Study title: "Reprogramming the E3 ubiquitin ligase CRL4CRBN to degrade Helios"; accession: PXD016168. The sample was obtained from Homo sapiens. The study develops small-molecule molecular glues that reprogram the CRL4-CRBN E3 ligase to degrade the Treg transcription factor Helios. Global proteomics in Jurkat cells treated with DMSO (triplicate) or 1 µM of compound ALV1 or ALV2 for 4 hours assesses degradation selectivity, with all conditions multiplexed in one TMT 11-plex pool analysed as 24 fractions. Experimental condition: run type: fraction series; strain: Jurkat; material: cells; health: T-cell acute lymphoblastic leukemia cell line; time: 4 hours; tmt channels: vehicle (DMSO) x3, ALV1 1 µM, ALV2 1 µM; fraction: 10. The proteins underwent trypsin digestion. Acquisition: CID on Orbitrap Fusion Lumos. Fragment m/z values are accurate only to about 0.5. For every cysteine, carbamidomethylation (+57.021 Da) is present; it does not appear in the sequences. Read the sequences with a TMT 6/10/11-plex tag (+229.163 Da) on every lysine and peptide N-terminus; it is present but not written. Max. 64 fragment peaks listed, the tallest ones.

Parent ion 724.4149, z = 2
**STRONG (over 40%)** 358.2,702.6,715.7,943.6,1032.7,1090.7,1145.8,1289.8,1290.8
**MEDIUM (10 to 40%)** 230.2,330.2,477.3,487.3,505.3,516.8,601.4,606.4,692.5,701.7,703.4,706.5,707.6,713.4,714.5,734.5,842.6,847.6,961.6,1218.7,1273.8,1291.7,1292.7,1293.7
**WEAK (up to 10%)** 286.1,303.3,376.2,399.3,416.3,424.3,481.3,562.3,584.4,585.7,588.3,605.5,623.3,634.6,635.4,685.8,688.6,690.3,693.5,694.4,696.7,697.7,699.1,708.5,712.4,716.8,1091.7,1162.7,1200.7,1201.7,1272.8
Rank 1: QFTQLNALQR [99%]
Modifications: only the fixed ones; Molecular formula: C61[13C]4H107N18[15N]O18; Calculated mass: 1446.8146 Da; Precursor error: +0.4 ppm; Intensity explained: 58%; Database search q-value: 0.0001; From protein: GDNF-inducible zinc finger protein 1 (GZF1, Q9H116); Protein's organism: Homo sapiens; Residues whose order the peaks leave open: none
Peaks accounted for:
y2-NH3	286.1
y2	303.3
a1	330.2
b1	358.2
y3-NH3	399.3
y3	416.3
a2	477.3
y4 or b2-H2O	487.3
b2	505.3
y5-NH3	584.4
b3-H2O	588.3
y5	601.4
b3	606.4
a4	706.5
y6	714.5
precursor-H2O²⁺	715.7
b4	734.5
y7	842.6
b5	847.6
y8	943.6
b6	961.6
b7	1032.7
y9	1090.7
y9 13C	1091.7
b8	1145.8
b9	1273.8